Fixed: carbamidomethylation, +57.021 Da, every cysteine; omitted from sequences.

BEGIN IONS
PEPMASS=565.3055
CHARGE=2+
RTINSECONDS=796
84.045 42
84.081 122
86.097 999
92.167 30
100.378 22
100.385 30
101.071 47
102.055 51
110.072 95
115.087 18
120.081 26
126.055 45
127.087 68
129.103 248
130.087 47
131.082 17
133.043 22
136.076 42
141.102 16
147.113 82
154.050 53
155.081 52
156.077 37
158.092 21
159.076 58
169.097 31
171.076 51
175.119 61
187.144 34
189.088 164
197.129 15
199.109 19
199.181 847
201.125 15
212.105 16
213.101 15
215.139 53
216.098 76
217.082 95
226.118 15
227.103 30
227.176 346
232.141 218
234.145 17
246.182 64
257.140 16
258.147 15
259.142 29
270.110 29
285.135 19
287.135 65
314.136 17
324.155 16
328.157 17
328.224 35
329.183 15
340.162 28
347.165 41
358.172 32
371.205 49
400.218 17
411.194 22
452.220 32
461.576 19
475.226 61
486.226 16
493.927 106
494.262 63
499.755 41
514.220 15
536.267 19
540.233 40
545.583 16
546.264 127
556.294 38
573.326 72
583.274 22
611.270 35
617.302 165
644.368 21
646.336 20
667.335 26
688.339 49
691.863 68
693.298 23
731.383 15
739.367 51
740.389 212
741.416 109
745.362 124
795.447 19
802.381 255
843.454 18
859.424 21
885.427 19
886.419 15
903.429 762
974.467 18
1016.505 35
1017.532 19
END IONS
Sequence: IITGGAAAQDGR
Conf.: secure
PTMs: none; Elemental formula: C46H80N16O17; Precursor mass error: +6.8 ppm; Species: Mus musculus; Precursor neutral mass: 1128.596 Da
Identified fragments: 86.097: imm(L/I) | 199.181: a2 | 903.429: y10 | 227.176: b2 | 802.381: y9 | 232.141: y2 | 617.302: y6 | 546.264: y5 | 745.362: y8 | 216.098: int. TGG | 287.135: int. TGGA | 475.226: y4 | 175.119: y1 | 159.076: int. TG | 215.139: int. IT | 688.339: y7 | 101.071: imm(Q) | 84.045: imm(Q-NH3) | 499.755: y11-H2O++ | 347.165: y3 | 556.294: parent-H2O++ | 328.224: b3 | 1016.505: y11 | 187.144: int. IT-CO | 452.220: y10++ | 158.092: y1-NH3 | 885.427: y10-H2O | 131.082: int. TG-CO | 197.129: int. IT-H2O | 329.183: int. ITGG
Another precursor seems to contribute: SEPPESEAKPAPTEVK (3+, m/z 565.96): 147.113: y1 | 217.082: b2 | 246.182: y2 | 314.136: b3 | 540.233: b5 | 573.326: y5 | 741.416: y7

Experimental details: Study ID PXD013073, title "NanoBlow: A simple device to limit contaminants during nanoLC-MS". Sampled organism(s): Mus musculus. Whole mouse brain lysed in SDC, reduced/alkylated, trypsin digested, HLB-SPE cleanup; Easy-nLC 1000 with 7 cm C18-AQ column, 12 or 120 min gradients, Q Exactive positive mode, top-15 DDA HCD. The proteins underwent trypsin digestion. The instrument in this experiment was Q Exactive; ions were fragmented by HCD.